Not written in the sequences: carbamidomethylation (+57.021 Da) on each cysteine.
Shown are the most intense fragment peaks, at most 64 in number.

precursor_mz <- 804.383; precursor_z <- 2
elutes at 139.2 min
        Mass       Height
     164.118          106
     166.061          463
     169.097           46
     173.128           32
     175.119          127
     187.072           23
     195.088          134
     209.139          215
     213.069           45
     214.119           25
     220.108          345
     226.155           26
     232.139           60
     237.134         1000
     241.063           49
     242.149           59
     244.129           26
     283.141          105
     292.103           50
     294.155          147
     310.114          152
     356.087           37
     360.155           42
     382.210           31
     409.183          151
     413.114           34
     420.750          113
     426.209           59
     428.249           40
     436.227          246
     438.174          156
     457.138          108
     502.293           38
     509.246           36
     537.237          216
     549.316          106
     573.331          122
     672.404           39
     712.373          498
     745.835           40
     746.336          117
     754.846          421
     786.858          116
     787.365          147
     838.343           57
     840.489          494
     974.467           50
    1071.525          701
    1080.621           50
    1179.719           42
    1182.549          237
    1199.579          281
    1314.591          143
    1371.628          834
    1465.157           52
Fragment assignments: 175.12 -> y_1 | 195.09 -> int(HG) | 209.14 -> a_2 | 232.14 -> y_2 | 237.13 -> b_2 | 294.16 -> b_3 | 310.11 -> int(HGD) | 360.16 -> int(PFD) | 409.18 -> b_4 | 436.23 -> y_4 | 438.17 -> int(HGDQ) | 509.25 -> a_5 | 537.24 -> b_5 | 549.32 -> y_5 | 712.37 -> y_6 | 745.84 -> y_13-H2O++ | 746.34 -> y_13-NH3++ | 754.85 -> y_13++ | 974.47 -> y_8 | 1071.53 -> y_9 | 1182.55 -> y_10-NH3 | 1199.58 -> y_10 | 1314.59 -> y_11 | 1371.63 -> y_12
ID: VHGDQPFDYIGFGR
Match confidence: high, 99%
Could also be: none
PTMs: none
Formula: C74H102N20O21
Cleavages seen: 11 of 13
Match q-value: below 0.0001
Source protein: Porin D (oprD, P32722)
Protein positions: 297-310
Measured neutral mass: 1606.751 Da
Order taken from the database: F7-D8, G11-F12

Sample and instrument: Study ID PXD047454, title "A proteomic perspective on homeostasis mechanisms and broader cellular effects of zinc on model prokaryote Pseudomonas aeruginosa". The analysed material came from Pseudomonas aeruginosa PAO1. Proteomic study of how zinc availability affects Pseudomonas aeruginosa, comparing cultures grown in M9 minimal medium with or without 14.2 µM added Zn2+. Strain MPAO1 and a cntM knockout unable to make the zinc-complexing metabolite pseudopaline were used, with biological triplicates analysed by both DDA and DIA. Sample details: material: cells; medium: M9 minimal medium; time: 16 h (mid-log phase). Peptides were produced with trypsin as the protease. What were the spectra measured on? Q Exactive.